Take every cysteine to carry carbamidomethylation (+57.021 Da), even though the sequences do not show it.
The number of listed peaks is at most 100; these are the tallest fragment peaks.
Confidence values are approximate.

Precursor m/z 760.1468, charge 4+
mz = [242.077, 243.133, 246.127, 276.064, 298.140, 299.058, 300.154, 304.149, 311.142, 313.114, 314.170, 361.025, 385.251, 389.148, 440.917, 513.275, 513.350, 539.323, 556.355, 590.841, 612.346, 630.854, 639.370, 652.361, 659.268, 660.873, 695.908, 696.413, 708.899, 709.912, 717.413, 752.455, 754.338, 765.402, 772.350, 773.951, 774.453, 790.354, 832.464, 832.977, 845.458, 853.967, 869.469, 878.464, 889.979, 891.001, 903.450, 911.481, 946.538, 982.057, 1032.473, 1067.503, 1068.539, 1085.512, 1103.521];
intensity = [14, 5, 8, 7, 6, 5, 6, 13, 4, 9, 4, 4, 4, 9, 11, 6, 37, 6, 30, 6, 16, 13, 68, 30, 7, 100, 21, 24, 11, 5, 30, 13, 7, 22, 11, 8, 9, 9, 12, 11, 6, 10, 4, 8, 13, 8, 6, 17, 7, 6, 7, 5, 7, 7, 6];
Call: DGSASGTTLLEALDCILPPTRPTDK[Carbamyl]PLR
Chance of being right: 0.35
Not ruled out: none of these - 0.65
Peak annotations: 242.077 b3-H2O, 243.133 int. LE, 276.064 int. DC, 300.154 int. ALD, 313.114 b4-H2O, 314.170 int. LEA, 385.251 y3, 389.148 int. LDC, 440.917 y11^3, 539.323 y4-NH3, 556.355 y4, 612.346 y10^2, 652.361 y11-NH3^2, 659.268 b8-H2O, 660.873 y11^2, 708.899 y12-NH3^2, 717.413 y12^2, 772.350 b9-H2O, 773.951 y13^2, 774.453 y13^2 isotope, 790.354 b9, 845.458 y14-NH3^2, 853.967 y14^2, 869.469 y7, 903.450 b10, 911.481 y15^2, 1032.473 b11, 1085.512 b12-H2O, 1103.521 b12

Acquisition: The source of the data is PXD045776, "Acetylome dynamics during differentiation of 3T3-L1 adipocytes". The sample was taken from Mus musculus. Sample details: strain: 3T3-L1; material: differentiating adipocyte cells; extract: acetyl-lysine peptide immunoaffinity enrichment. The digesting enzyme was trypsin. The experiment used Q Exactive HF as its mass spectrometer.